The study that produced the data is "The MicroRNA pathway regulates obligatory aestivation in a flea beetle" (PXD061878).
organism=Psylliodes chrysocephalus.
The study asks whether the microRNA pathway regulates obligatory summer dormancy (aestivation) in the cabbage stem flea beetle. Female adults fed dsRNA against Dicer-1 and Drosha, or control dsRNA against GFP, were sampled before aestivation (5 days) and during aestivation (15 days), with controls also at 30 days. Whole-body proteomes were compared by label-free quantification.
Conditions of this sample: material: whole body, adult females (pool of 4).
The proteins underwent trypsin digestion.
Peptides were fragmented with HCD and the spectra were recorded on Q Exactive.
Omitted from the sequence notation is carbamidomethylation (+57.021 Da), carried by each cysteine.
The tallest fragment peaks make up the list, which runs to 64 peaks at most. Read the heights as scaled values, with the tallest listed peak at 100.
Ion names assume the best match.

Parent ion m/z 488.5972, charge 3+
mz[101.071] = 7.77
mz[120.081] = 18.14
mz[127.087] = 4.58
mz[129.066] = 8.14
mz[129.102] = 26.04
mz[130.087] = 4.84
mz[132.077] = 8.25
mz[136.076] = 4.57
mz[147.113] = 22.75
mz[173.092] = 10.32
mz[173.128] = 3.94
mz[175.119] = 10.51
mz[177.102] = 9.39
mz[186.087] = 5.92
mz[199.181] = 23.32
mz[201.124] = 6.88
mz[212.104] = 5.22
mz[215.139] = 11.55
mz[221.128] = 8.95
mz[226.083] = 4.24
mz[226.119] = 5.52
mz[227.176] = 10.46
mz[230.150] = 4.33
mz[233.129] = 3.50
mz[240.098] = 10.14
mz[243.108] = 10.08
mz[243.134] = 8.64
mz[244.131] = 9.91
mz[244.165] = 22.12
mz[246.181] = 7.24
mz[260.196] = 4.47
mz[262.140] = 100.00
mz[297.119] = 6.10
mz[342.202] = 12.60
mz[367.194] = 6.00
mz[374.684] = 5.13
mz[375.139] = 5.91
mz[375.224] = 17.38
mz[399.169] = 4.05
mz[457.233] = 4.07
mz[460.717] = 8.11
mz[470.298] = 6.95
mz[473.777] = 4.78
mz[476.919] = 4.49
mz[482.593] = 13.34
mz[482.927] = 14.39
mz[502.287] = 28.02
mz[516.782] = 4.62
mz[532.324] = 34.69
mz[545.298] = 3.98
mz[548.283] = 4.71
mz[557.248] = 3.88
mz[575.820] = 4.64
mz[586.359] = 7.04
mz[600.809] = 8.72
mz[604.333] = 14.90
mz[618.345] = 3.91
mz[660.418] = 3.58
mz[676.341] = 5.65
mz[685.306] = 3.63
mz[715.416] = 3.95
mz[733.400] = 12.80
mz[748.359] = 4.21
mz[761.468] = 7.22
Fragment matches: y1 175.12, y4 532.32, y5 660.42, y6 761.47, y8^2+ 473.78, y9^2+ 502.29, y10^2+ 575.82, y11^2+ 604.33, b2-NH3 240.10, b3-NH3 297.12, b6-H2O 557.25, b7-H2O 685.31, a1 101.07, precursor-H2O^3+ 482.59, int GGQ 243.11, imm. F 120.08, precursor-H2O^3+ M+1 482.93
Best match: QQGFGGQTKPIFR
Estimated confidence: confident, 99%
Other contenders: none found
Mods: none
Formula: C66H102N20O18
Calculated monoisotopic mass: 1462.7681 Da
Cleavages seen: 8 of 12
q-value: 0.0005
Protein: 60S ribosomal protein L44 (PSYICH_LOCUS54, A0A9P0G1W1)
Position in protein: 45-57
Protein's organism: Psylliodes chrysocephalus
Precursor neutral mass: 1462.770 Da
Residues the ladder does not order: G6-Q7, P10-F12